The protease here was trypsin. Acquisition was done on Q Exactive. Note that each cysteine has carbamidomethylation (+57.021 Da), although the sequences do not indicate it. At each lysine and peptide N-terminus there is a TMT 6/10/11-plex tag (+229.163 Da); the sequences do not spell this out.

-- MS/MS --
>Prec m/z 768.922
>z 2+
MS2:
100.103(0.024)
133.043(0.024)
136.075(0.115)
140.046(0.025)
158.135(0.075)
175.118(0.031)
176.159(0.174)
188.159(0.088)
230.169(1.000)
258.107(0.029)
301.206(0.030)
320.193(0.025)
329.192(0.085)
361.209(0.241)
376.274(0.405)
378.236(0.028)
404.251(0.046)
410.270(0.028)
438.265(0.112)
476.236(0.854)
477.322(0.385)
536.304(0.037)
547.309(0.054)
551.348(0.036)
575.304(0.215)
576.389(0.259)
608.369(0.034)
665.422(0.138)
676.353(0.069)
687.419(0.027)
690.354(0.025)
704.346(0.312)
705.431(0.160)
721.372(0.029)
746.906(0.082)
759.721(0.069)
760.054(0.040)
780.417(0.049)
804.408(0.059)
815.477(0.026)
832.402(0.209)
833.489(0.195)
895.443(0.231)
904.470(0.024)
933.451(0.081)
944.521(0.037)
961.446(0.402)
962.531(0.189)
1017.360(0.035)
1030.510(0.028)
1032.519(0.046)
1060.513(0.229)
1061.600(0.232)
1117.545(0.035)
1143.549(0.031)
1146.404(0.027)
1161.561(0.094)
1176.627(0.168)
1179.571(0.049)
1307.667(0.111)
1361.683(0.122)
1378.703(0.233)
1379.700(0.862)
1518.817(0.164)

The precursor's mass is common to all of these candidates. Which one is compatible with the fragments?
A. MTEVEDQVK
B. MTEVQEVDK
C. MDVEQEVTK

C, sequence MDVEQEVTK. The matched b and y ions number 4 for A, 4 for B and 16 for C.

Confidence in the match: 99%
Ions assigned:
whole tag	230.169
b2	476.236
y1	376.274
b6	961.446
y2	477.322
b4	704.346
y3	576.389
b1	361.209
y7	1061.600
b7	1060.513
b3	575.304
b5	832.402
y5	833.489
y6	962.531
y8	1176.627
y4	705.431
b8	1161.561
a6	933.451
a4	676.353
a5	804.408
a3	547.309
a7	1032.519
y6-H2O	944.521
b8-H2O	1143.549
int EQ	258.107
y4-H2O	687.419
y5-H2O	815.477